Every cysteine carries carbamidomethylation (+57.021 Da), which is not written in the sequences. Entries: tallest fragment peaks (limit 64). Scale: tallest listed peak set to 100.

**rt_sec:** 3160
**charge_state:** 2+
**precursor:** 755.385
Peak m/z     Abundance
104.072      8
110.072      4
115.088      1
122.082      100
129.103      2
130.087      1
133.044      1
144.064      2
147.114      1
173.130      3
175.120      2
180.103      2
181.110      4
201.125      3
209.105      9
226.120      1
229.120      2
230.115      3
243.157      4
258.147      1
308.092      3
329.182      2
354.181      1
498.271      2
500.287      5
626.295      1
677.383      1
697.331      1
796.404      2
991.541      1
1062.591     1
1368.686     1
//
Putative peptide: SLSCANTVCTLRK
Confidence in the match: 90%
Mods: only the fixed ones | Theoretical neutral mass: 1508.7439 Da | Share of listed intensity explained: 9% | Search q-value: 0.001 | Protein: Ricinusin, putative (IscW_ISCW023901, B7QMQ5) | Residues: 69-81 | Organism: Ixodes scapularis | Cleavage: one end was not made by the enzyme | Residues the ladder does not order: S1-L2, S3-C4, N6-V8, C9-R12
Fragment annotation:
| m/z | ion |
|---|---|
| 147.114 | y1 |
| 677.383 | y5 |
| 991.541 | y8 |
| 1062.591 | y9 |
| 201.125 | b2 |
| 129.103 | y1-18 |
| 130.087 | y1-17 |
| 173.130 | a2 |
| 133.044 | immonium C(cam) |

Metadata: Species listed for the study: Ixodes scapularis and Oryctolagus cuniculus. The study identifies proteins forming the inner core layer of Ixodes scapularis attachment cement, aiming to find targets whose disruption would prevent tick feeding. Cement was isolated by laser-capture microdissection from cryosections of rabbit skin biopsies at sites where adult female ticks had been attached for 6 h or 24 h, and proteins were identified by LC-MS/MS, with unfed tick mouthparts used for comparison. Sample details: extract: urea protein extract, trypsin digest. The peptides come from proteins digested with trypsin. What were the spectra measured on? Q Exactive HF.